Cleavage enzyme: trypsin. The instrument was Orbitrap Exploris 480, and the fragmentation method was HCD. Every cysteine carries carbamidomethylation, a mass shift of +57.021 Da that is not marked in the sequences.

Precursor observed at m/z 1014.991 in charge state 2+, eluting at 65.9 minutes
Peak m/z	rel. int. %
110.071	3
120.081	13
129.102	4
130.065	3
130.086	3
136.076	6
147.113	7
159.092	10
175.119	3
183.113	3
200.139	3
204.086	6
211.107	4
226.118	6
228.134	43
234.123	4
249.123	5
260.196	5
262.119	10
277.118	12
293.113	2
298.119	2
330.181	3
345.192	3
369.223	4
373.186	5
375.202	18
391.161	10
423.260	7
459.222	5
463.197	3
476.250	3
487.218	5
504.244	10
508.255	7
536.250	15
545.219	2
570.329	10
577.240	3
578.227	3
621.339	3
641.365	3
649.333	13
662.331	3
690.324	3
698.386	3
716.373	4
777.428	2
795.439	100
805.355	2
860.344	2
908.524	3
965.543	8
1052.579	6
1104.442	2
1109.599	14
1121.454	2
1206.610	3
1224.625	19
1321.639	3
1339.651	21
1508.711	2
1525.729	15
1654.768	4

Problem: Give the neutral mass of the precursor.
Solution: The neutral mass is 2027.967 Da, from (m/z − 1.00728) × 2.

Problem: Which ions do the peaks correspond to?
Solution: y7 = 795.44 | b2 = 228.13 | y13 = 1339.65 | y12 = 1224.63 | b3 = 375.20 | int. PGAFY = 536.25 | y14 = 1525.73 | y11 = 1109.60 | immonium F = 120.08 | int. PGAFYI = 649.33 | int. FE = 277.12 | b4 = 504.24 | immonium W = 159.09 | int. NF = 262.12 | y4 = 570.33 | int. NFE = 391.16 | y9 = 965.54 | y3 = 423.26 | y1 = 147.11 | y10 = 1052.58 | immonium Y = 136.08 | int. PGA = 226.12 | int. FE-28 = 249.12 | b4-17 = 487.22 | int. PGAF = 373.19 | y2 = 260.20 | y1-18 = 129.10 | b2-17 = 211.11 | y15 = 1654.77 | int. NF-28 = 234.12 | a2 = 200.14 | y13-18 = 1321.64 | y12-18 = 1206.61 | a4 = 476.25 | int. FEWD = 578.23 | y5 = 641.37 | y6 = 698.39 | int. FEW = 463.20 | b5 = 690.32 | a5 = 662.33 | int. NFEW = 577.24 | y8 = 908.52 | y1-17 = 130.09 | b6 = 805.36 | b10 = 1121.45 | y14-17 = 1508.71

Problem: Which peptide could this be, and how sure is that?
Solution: INFEWDDGSGIPGAFYIK (confidence 0.99)

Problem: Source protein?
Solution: Lipoxygenase (LOX3, B3TDK6, Glycine max), residues 101 to 118 (not unique: other genes encoding it, 1).

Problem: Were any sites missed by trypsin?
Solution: None present.

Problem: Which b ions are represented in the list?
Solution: b2, b3, b4, b5, b6 and b10.